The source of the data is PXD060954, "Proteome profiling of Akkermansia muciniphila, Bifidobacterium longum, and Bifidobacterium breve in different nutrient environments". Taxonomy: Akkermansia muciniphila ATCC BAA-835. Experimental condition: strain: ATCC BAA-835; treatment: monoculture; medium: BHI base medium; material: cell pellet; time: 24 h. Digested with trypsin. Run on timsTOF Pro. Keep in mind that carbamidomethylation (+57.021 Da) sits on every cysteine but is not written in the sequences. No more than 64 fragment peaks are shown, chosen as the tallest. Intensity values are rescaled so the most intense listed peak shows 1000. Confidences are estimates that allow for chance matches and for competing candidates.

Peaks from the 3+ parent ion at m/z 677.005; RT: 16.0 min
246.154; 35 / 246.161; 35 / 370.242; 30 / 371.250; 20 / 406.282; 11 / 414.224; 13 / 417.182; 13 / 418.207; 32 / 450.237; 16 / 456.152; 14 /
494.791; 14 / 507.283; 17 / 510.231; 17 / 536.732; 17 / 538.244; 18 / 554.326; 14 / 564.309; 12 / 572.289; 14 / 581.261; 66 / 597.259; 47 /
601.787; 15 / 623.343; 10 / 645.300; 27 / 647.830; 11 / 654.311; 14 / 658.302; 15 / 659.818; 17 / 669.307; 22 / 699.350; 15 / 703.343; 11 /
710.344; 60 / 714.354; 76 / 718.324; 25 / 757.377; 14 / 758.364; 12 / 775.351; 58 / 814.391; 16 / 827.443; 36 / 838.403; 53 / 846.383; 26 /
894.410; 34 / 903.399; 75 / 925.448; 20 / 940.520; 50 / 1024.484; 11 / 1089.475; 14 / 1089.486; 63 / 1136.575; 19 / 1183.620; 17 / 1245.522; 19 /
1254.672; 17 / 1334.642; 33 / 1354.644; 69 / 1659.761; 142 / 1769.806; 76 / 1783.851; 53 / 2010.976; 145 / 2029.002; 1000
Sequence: KIQPSCIIWGAGHYGDAR (secure, 99%)
Chemical formula: C90H137N27O25S
Intensity explained: 70%
Source protein: alpha-L-fucosidase (Amuc_0392, B2UNB9)
Position in protein: 238-255
Neutral mass: 2027.993 Da
Residues the ladder does not order: K1-I2, P4-S5, G15-D16, A17-R18
Peak labels: precursor = 2029.002, y15 = 1659.761, b6 = 714.354, y16-18 = 1769.806, y9 = 903.399, y5 = 581.261, y10 = 1089.486, y7 = 775.351, b16 = 1783.851, b8 = 940.520, b7 = 827.443, y2 = 246.154, y16(2+) = 894.410, y4 = 418.207, b3 = 370.242, y8 = 846.383, y6 = 718.324, y10-17(2+) = 536.732, b10 = 1183.620, b11 = 1254.672, y11(2+) = 601.787, b5 = 554.326, b7(2+) = 414.224, b12-17(2+) = 647.830
Likely interfering peptide: VTEWQLSYDGR (2+), giving y4 = 510.231, y5 = 597.259, y6 = 710.344, y7 = 838.403, y8 = 1024.484